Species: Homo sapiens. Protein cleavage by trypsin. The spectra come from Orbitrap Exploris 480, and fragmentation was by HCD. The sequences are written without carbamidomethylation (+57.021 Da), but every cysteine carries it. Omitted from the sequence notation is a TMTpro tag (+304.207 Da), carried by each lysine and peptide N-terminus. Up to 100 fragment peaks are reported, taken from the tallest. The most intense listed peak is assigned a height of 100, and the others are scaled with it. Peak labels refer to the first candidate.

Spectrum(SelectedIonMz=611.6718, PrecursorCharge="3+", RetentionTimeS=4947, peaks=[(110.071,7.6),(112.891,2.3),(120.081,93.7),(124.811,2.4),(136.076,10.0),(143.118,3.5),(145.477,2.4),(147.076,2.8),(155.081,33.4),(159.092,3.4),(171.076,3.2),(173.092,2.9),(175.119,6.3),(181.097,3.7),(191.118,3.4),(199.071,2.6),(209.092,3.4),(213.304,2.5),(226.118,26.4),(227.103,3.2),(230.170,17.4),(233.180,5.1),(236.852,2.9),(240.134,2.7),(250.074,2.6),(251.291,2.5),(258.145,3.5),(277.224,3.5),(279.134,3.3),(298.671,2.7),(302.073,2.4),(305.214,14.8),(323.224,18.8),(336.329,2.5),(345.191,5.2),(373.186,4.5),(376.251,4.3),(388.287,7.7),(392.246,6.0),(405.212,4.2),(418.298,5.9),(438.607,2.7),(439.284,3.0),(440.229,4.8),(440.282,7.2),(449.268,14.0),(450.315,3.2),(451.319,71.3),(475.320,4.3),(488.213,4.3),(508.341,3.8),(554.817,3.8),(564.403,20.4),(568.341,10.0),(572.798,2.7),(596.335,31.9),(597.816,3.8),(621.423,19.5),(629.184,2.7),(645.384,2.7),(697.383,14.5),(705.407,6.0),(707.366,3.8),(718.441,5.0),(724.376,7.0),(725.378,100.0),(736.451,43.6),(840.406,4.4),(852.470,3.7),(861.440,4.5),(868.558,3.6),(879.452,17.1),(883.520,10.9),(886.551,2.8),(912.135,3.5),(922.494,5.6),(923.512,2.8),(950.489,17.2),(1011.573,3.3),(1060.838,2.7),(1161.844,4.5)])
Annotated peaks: 451.32 [y1 +K], 564.40 [y2 +L], 621.42 [y3 +G], 736.45 [y4 +D], 883.52 [y5 +F], 1011.57 [y7 +GA], 554.82 [y8++ +P], 392.25 [b1 +S], 449.27 [b2 +G], 596.34 [b3 +F], 725.38 [b4 +E], 879.45 [b6 +PG], 950.49 [b7 +A], 718.44 [y4-H2O], 707.37 [b4-H2O], 861.44 [b6-H2O], 568.34 [a3], 697.38 [a4], 922.49 [a7], 155.08 [int(PG)], 209.09 [int(EP-H2O)], 226.12 [int(PGA)], 227.10 [int(EP)], 373.19 [int(PGAF)], 488.21 [int(PGAFD)], 120.08 [imm(F)], 305.21 [intact tag]
Match: SGFEPGAFDGLK
Certainty: secure, 99%
Could also be: none found
Modified residues: only the fixed ones | Elemental formula: C72[13C]14H131N15[15N]4O24 | Precursor error: -1.6 ppm | Explained intensity: 71% | Bonds covered: 11 of 11 | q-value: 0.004 | Organism: Homo sapiens | Peptide ends: one end was not made by the enzyme | Order not fixed by the main ion series: none